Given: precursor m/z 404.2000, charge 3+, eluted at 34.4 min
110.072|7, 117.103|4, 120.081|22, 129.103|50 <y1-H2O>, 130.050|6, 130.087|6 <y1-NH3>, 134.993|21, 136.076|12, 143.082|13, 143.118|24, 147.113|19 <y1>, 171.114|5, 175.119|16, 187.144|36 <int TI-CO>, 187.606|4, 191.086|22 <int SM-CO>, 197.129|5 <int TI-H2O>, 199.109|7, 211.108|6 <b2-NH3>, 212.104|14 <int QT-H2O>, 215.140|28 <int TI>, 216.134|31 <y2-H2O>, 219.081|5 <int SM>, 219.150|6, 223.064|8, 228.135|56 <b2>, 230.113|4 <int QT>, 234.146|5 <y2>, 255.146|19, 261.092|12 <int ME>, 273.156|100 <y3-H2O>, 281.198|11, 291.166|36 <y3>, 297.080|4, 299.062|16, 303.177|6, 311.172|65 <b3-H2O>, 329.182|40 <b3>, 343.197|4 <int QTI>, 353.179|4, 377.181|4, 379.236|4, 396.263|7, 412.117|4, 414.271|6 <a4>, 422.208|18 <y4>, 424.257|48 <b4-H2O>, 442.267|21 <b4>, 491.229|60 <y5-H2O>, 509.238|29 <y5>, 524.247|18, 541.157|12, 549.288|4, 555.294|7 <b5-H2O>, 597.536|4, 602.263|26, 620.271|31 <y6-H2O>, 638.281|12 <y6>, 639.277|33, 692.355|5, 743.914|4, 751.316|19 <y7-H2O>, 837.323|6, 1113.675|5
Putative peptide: VQTIMESMGSK (high, 99%)
Modifications: none
Formula: C49H87N13O18S2
Share of listed intensity explained: 69%
Backbone bonds with an ion: 9 of 10
Protein: ATPase PAAT (PAAT, Q9H8K7)
Order taken from the database: V1-Q2

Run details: The biological material was derived from Homo sapiens. Proteolysis: trypsin. Peptides were fragmented with HCD.